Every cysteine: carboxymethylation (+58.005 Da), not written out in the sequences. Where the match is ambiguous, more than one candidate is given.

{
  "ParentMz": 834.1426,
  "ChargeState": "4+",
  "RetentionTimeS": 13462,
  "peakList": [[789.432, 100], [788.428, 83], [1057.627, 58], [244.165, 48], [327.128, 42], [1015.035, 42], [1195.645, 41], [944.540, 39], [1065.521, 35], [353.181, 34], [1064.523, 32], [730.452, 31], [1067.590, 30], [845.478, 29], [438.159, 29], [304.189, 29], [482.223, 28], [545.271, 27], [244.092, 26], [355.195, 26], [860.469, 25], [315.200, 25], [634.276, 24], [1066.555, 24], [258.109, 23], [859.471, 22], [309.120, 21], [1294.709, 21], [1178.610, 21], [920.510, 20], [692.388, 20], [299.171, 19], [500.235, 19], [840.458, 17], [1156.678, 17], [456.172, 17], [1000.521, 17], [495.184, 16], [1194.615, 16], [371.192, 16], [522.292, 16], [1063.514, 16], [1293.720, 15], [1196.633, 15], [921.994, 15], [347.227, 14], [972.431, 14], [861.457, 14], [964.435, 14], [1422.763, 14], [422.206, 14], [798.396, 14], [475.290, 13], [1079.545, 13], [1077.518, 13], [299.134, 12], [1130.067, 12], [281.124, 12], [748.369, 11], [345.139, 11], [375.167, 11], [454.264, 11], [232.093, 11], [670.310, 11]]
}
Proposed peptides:
1) EIQELGQLTQAVQQCIEAAGHEHQPDM[+15.9949]QK (prob. 60%)
Precursor neutral mass: 3332.541 Da
Fragment assignments: {"353.181": "b3-H2O", "371.192": "b3", "422.206": "y3", "482.223": "b4-H2O", "500.235": "b4", "798.396": "b7"}

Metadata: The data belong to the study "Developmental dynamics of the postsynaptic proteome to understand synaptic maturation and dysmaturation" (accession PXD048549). The study's record names Callithrix jacchus and Mus musculus. Experimental condition: health: normal; time: adult; extract: postsynaptic density fraction. Cleaved with trypsin. Fragmentation by HCD; spectra measured on Q Exactive HF-X.